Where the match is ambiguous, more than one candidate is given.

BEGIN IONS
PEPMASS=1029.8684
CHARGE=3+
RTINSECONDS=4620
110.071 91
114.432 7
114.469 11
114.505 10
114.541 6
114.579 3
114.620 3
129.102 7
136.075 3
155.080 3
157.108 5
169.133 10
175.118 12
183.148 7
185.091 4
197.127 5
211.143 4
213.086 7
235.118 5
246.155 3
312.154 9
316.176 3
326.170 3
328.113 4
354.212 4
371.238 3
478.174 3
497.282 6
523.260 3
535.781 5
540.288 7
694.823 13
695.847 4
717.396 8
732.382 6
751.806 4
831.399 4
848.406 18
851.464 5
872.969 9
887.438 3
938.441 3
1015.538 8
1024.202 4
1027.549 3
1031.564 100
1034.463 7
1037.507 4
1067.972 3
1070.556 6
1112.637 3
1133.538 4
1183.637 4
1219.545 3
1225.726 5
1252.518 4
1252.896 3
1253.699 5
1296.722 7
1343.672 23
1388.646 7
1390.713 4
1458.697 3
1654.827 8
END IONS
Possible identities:
1. (carb)-RKPDGTTTLGLLHPVDPIVGEPGYC(cam)PVR, 35%
Precursor neutral mass: 3086.583 Da
Peak annotations: Imm-H at 110.071 | y12 at 1343.672 | y7 at 848.406 | y1 at 175.118 | int. PV-CO at 169.133 | b16^2+ at 872.969 | int. PVD at 312.154 | b13^2+ at 717.396 | y15 at 1654.827 | int. PD at 213.086 | b12 at 1296.722 | y9 at 1034.463 | b4 at 540.288 | int. PI-CO at 183.148 | b10 at 1070.556 | y1-H2O at 157.108 | int. HP at 235.118 | b10^2+ at 535.781 | int. PV at 197.127 | y10 at 1133.538 | int. PI at 211.143 | int. PD-CO at 185.091 | precursor-NH3^3+ at 1024.202 | b11 at 1183.637 | y3-NH3 at 354.212 | Imm-Y at 136.075 | int. DPI at 326.170 | y13 at 1458.697 | int. PGYC(cam) at 478.174 | y3 at 371.238 | b4-NH3 at 523.260 | y16-H2O^2+ at 887.438 | int. PG at 155.080

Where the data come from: Sample: Homo sapiens. Experimental condition: strain: Expi293F; material: purified recombinant PBAF complex bound to acetylated nucleosome; treatment: DSS cross-linking with ADP-BeF3. Peptides were produced with trypsin as the protease. Mass spectrometer: Q Exactive. Fragmentation method: HCD.